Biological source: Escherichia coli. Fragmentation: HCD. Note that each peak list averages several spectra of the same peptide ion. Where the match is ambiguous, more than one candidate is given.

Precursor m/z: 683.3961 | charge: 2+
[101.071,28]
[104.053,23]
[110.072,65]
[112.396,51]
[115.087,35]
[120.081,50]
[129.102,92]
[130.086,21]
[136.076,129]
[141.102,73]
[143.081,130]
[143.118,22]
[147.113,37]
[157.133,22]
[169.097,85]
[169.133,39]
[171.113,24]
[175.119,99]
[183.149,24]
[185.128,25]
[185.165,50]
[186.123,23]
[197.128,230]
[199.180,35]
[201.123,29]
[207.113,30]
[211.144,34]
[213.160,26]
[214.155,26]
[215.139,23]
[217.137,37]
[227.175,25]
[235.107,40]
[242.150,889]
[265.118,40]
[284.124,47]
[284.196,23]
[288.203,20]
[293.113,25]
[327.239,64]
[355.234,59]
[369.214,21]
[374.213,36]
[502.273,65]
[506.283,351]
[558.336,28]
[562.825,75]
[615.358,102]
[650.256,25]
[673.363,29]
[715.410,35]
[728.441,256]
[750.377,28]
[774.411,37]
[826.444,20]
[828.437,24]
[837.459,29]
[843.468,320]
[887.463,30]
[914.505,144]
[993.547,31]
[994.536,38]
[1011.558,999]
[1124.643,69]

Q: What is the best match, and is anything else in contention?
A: AAVLPAN(+0.98)LIQAQR [99%]

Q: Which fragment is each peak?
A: 1011.56 -> y9; 242.15 -> b3; 506.28 -> y9++; 843.47 -> y7; 728.44 -> y6; 914.51 -> y8; 143.08 -> b2; 615.36 -> y5; 175.12 -> y1; 169.10 -> PA internal; 562.83 -> y10++; 141.10 -> PA-CO internal; 1124.64 -> y10; 502.27 -> y4; 327.24 -> a4; 355.23 -> b4; 185.17 -> VL-CO internal; 284.12 -> PAN(+0.98) internal; 994.54 -> y9-NH3; 374.21 -> y3; 199.18 -> LI-CO internal; 115.09 -> a2; 211.14 -> LP internal; 101.07 -> imm. Q; 214.16 -> a3; 213.16 -> VL internal; 227.18 -> LI internal; 171.11 -> AV internal; 183.15 -> LP-CO internal; 284.20 -> AVL internal; 143.12 -> AV-CO internal; 826.44 -> y7-NH3

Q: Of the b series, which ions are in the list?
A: b2, b3 and b4.

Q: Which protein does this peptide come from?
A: 6-phosphogluconate dehydrogenase, decarboxylating (gnd, P00350), residues 433 to 445.

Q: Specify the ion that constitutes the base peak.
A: m/z 1011.558 is identified as y9, representing the last 9 residues (PANLIQAQR), charge 1+.